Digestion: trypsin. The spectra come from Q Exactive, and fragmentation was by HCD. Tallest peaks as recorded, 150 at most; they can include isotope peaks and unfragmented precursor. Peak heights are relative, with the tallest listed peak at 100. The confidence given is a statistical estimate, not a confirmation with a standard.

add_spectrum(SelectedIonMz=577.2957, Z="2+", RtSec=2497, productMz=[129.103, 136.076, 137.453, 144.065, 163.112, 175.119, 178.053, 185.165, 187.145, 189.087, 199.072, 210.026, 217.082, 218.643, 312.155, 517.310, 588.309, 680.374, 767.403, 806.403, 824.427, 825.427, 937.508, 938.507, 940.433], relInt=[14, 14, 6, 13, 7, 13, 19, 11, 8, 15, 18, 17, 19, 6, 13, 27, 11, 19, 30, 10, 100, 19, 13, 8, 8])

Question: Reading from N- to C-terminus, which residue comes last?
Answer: R (arginine).

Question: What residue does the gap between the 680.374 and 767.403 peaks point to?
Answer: Subtraction gives 87.029, which matches the residue mass of serine (S) (87.032).

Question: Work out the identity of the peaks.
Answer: 175.12 is y1 +R, 517.31 is y5, 680.37 is y6 +Y, 767.40 is y7 +S, 824.43 is y8 +G, 937.51 is y9 +L, 217.08 is b2 +DT, 199.07 is b2-H2O, 312.16 is b3-H2O, 189.09 is a2, 136.08 is immonium Y, 825.43 is y8+i, 938.51 is y9+i

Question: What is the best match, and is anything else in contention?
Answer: DTLGSYGTLAR (confidence 0.99)